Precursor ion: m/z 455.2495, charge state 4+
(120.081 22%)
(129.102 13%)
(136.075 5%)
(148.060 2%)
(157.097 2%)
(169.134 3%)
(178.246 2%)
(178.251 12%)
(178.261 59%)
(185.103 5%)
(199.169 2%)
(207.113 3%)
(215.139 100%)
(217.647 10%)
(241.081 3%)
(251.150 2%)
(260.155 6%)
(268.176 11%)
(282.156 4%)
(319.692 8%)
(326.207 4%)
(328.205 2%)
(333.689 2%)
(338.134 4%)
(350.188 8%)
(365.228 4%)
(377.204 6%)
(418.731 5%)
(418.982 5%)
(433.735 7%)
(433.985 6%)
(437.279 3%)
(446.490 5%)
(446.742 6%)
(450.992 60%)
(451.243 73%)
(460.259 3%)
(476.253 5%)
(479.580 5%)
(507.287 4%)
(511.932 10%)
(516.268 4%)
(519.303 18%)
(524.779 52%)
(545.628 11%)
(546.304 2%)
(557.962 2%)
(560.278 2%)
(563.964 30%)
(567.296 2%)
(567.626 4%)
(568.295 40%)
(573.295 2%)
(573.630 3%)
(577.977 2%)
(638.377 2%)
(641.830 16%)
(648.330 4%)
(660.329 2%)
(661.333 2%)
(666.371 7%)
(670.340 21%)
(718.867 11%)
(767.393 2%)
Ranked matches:
#1 KRPPGFSPFRSSRIGE (99%)
Mods: none | Monoisotopic mass: 1816.9696 Da | Precursor error: -0.4 ppm | Matched intensity: 57% | Bond coverage: 10 of 15 | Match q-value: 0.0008 | From protein: Kininogen-1 (KNG1, P01042) | Protein's organism: Homo sapiens | Precursor neutral mass: 1816.969 Da | Order not fixed by the main ion series: F9-R10, S11-G15
Explained peaks: {"120.081": "immonium F", "148.060": "y1", "260.155": "b5-NH3^2", "268.176": "b2-NH3", "333.689": "b6-NH3^2", "350.188": "y9^3", "365.228": "b3-NH3", "377.204": "b7-NH3^2", "450.992": "parent-NH3^4", "451.243": "parent-NH3^4 isotope", "476.253": "y8^2", "479.580": "y13^3", "511.932": "y14^3", "516.268": "y9-NH3^2", "519.303": "b5-NH3", "524.779": "y9^2", "563.964": "y15^3", "568.295": "y10^2", "641.830": "y11^2", "648.330": "y6", "661.333": "y12-H2O^2", "666.371": "b6-NH3", "670.340": "y12^2", "718.867": "y13^2", "767.393": "y14^2"}

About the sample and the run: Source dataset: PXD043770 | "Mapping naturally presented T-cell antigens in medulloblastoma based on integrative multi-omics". Sample species: Homo sapiens. Sample details: material: brain tumor tissue; clinical group: medulloblastoma; extract: HLA class II immunoprecipitation (Tü39 and L243). The peptides were not produced by a protease digestion step. Recorded with HCD fragmentation (instrument: Orbitrap Fusion Lumos).